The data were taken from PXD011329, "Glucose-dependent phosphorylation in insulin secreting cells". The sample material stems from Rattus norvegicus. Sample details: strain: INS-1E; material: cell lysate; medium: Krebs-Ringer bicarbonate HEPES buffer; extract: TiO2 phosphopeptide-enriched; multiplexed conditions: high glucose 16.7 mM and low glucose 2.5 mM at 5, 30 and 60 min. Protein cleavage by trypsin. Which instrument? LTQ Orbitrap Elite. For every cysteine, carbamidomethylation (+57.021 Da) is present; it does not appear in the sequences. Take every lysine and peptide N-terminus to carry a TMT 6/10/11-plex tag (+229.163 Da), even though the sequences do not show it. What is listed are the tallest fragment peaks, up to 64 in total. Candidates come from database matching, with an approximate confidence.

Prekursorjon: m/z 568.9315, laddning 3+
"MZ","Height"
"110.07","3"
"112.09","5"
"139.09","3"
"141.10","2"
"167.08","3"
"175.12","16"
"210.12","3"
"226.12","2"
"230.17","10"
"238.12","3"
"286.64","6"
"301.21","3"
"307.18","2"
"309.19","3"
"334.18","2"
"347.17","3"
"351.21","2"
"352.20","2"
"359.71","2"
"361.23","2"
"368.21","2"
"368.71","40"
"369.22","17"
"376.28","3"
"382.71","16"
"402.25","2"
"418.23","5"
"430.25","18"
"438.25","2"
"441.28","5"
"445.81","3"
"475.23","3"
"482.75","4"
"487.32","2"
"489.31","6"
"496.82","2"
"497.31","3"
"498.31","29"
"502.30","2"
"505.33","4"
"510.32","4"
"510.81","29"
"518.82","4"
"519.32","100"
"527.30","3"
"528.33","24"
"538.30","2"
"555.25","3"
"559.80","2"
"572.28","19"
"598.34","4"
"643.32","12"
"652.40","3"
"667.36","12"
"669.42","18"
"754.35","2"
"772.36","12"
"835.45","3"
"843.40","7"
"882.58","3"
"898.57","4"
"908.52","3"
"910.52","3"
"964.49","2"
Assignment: AEPAS[+79.9663]PAEAPQGDR
Estimated confidence: 0.99
PTMs: phosphorylation on S5 | Molecular formula: C65[13C]4H111N19[15N]O28P | Matched intensity: 28% | Organism: Rattus norvegicus | Measured neutral mass: 1703.773 Da | Residues the ladder does not order: S5-P6, G12-D13
Peak assignments: y5 572.28, b2 430.25, y1 175.12, b5-H3PO4 667.36, y6 643.32, y7 772.36, intact tag 230.17, y8 843.40, y5++ 286.64, imm R-NH3 112.09, b4 598.34, y4 475.23, y4++ 238.12, y5-NH3 555.25, y3 347.17, b7-H3PO4 835.45, b3 527.30, b1 301.21, a2 402.25, b8-H3PO4 964.49, y7-H2O 754.35